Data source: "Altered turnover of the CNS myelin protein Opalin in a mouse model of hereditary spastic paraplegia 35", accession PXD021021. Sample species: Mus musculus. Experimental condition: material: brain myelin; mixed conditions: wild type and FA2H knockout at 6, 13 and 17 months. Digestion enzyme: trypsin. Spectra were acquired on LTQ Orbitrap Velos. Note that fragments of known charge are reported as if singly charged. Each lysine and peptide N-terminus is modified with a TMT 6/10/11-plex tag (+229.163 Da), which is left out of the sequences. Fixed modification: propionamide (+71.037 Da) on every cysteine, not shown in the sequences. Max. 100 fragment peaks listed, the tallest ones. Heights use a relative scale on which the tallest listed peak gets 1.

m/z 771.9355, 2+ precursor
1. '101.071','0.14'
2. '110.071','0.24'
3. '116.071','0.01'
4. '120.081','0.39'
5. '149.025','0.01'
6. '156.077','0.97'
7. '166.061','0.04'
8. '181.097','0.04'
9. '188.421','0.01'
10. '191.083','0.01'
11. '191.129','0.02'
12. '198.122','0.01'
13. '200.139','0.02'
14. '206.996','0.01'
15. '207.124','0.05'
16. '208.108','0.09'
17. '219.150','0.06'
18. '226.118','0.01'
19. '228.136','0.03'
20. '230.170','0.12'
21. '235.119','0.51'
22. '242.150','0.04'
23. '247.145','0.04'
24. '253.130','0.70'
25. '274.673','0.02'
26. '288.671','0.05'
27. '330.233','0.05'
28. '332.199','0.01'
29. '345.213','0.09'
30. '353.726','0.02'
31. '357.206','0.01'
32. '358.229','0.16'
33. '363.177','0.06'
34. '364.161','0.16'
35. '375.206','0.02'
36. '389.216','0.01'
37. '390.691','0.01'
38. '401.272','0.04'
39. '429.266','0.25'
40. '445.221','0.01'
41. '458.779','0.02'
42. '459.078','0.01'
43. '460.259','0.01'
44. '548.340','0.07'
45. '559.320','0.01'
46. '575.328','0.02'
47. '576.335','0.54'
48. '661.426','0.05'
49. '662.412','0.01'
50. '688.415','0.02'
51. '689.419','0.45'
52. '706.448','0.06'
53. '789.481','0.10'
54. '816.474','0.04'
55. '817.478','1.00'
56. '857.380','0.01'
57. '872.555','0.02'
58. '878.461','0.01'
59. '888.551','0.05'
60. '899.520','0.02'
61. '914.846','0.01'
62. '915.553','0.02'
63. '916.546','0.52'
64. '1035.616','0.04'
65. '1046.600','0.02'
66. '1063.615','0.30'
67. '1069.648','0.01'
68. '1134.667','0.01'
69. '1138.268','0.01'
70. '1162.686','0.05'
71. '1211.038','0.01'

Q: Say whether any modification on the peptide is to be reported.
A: No, nothing to report.

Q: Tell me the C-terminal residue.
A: H (histidine).

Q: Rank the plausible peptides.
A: QAFLQVFVQPH 99%

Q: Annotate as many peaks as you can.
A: 817.48 = b5, 156.08 = y1, 253.13 = y2, 576.34 = b3, 916.55 = b6, 235.12 = y2-18, 689.42 = b4, 120.08 = imm. F, 1063.62 = b7, 429.27 = b2, 110.07 = imm. H, 358.23 = b1, 364.16 = y3-17, 101.07 = imm. Q, 230.17 = whole tag, 789.48 = a5, 548.34 = a3, 363.18 = y3-18, 219.15 = int(VF-28), 330.23 = a1, 1162.69 = b8, 888.55 = a6, 661.43 = a4, 1035.62 = a7, 242.15 = int(LQ), 401.27 = a2, 247.15 = int(VF), 228.14 = int(QV), 375.21 = int(QVF), 899.52 = b6-17, 200.14 = int(QV-28), 226.12 = int(QP), 389.22 = int(FLQ), 460.26 = int(AFLQ), 332.20 = int(AFL), 198.12 = int(QP-28)